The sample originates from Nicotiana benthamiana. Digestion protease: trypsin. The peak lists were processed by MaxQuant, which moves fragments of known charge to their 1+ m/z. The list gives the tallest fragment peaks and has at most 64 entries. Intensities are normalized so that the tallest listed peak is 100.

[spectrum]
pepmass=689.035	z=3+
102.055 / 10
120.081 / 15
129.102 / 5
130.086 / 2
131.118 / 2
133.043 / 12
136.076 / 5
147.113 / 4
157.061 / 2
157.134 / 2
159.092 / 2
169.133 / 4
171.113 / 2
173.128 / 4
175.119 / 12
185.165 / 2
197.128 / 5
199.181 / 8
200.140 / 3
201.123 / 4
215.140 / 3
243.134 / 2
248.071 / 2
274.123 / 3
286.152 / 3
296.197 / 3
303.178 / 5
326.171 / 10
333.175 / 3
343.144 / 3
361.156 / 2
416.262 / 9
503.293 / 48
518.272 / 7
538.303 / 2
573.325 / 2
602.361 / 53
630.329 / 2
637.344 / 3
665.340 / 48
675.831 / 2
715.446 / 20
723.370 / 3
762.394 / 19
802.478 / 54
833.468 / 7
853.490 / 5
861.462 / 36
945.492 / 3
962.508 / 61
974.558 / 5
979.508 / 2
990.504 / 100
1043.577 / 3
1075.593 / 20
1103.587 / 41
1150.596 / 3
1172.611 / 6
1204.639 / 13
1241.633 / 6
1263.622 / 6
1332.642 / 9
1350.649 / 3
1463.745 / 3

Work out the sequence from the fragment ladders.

The precursor is at m/z 689.035, its charge is 3+, and its neutral mass is 2064.083 Da.

y fragments, read from the C-terminus, starting with one water and one proton (19.018):
y1 175.119: +156.101 = R
y2 303.178: +128.059 = Q
y3 416.262: +113.084 = L/I
y4 503.293: +87.031 = S
y5 602.361: +99.068 = V
y6 715.446: +113.085 = L/I
y7 802.478: +87.032 = S
y8 962.508: +160.030 = C(+57.02)
y9 1075.593: +113.085 = L/I
y10 1204.639: +129.046 = E
Mass difference, last y ion to MH+: 860.45 = an unresolved gap

Stepping through the b ions from the N-terminus, beginning from a proton (1.007):
b 518.272: +517.265 = an unresolved gap
b 665.340: +147.068 = F
b 762.394: +97.054 = P
b 861.462: +99.068 = V
b 990.504: +129.042 = E
b 1103.587: +113.083 = L/I
b 1263.622: +160.035 = C(+57.02)
b 1350.649: +87.027 = S
b 1463.745: +113.096 = L/I

Sequence with mass gaps: (517.265 Da)FPVELC[+57.0215]SLVSLQR. L is written for L/I.

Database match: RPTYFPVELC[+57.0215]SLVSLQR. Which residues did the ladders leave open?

RPTY weighs 517.265, for the gap of 517.265.
Its calculated mass is 2064.083 Da, and the precursor gives 2064.083.

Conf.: confident, 99%
Identified fragments:
m/z 102.055: Imm-E
m/z 120.081: Imm-F
m/z 133.043: Imm-C(cam)
m/z 136.076: Imm-Y
m/z 169.133: PV-CO internal
m/z 173.128: SL-CO internal
m/z 175.119: y1
m/z 197.128: PV internal
m/z 201.123: SL internal
m/z 215.140: EL-CO internal
m/z 243.134: EL internal
m/z 248.071: C[+57.0215]S internal
m/z 274.123: LC[+57.0215] internal
m/z 286.152: y2-NH3
m/z 303.178: y2
m/z 326.171: PVE internal
m/z 333.175: b5++
m/z 343.144: LC[+57.0215]S-H2O internal
m/z 361.156: LC[+57.0215]S internal
m/z 416.262: y3
m/z 503.293: y4
m/z 518.272: b4
m/z 538.303: y9++
m/z 602.361: y5
m/z 637.344: a5
m/z 665.340: b5
m/z 675.831: b11++
m/z 715.446: y6
m/z 723.370: b12-H2O++
m/z 762.394: b6
m/z 802.478: y7
m/z 833.468: a7
m/z 861.462: b7
m/z 962.508: y8
m/z 990.504: b8
m/z 1075.593: y9
m/z 1103.587: b9
m/z 1204.639: y10
m/z 1263.622: b10
m/z 1332.642: b11-H2O
m/z 1350.649: b11
m/z 1463.745: b12